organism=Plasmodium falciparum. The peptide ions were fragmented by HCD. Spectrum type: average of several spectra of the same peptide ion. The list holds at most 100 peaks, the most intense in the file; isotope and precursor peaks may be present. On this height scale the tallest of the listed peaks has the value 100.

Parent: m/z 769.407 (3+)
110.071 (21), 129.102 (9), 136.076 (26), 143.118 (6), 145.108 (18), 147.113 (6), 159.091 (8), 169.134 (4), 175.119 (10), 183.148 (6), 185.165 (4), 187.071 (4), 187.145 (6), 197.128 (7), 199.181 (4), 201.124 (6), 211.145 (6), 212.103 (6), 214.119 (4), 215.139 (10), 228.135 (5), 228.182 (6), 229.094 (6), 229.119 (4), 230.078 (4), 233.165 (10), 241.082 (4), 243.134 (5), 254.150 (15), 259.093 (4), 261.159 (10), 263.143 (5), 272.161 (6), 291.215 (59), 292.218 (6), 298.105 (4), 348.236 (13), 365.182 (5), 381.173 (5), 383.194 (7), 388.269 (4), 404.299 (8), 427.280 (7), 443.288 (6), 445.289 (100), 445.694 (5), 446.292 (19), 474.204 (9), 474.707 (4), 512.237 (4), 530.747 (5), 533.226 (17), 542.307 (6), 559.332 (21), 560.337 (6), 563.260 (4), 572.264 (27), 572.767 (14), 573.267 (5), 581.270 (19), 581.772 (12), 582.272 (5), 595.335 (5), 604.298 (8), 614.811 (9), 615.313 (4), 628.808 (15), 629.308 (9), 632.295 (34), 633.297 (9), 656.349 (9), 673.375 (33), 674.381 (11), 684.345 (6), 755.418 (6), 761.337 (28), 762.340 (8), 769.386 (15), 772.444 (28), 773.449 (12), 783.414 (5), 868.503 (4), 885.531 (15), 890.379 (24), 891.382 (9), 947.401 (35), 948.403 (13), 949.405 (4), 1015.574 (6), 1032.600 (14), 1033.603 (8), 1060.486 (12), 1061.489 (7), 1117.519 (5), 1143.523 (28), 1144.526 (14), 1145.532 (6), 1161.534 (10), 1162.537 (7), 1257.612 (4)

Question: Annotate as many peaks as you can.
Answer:
445.289,y3
291.215,y1
947.401,b8
632.295,b5
673.375,y5
761.337,b6
1143.523,b10-H2O
772.444,y6
890.379,b7
559.332,y4
446.292,y3 M+1
145.108,whole tag
533.226,b4
885.531,y7
254.150,internal GLT-H2O
1144.526,b10-H2O M+1
1032.600,y8
948.403,b8 M+1
348.236,y2
1060.486,b9
773.449,y6 M+1
674.381,y5 M+1
1161.534,b10
261.159,internal IF
233.165,internal IF-CO
215.139,internal LT
891.382,b7 M+1
656.349,y5-NH3
633.297,b5 M+1
762.340,b6 M+1
1033.603,y8 M+1
604.298,a5
197.128,internal LT-H2O
1162.537,b10 M+1
427.280,y3-H2O
1061.489,b9 M+1
292.218,y1 M+1
560.337,y4 M+1
187.145,internal LT-CO
755.418,y6-NH3
272.161,internal GLT
542.307,y4-NH3
1145.532,b10-H2O M+2
212.103,internal NP
201.124,internal VE-CO
1015.574,y8-NH3
229.094,internal NN
868.503,y7-NH3
229.119,internal VE
949.405,b8 M+2
259.093,internal EE
187.071,internal EG
214.119,internal NV
241.082,internal EE-H2O

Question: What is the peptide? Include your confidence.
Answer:
#1 [+144.1021]-GGC[+57.0215]NVEEGLTIFLVNNPGK[+144.1021] (high, 99%)

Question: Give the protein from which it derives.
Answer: Leucine aminopeptidase (LAP, Q8IL11), residues 119 to 137.

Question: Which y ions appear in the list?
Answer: y1, y2, y3, y4, y5, y6, y7 and y8.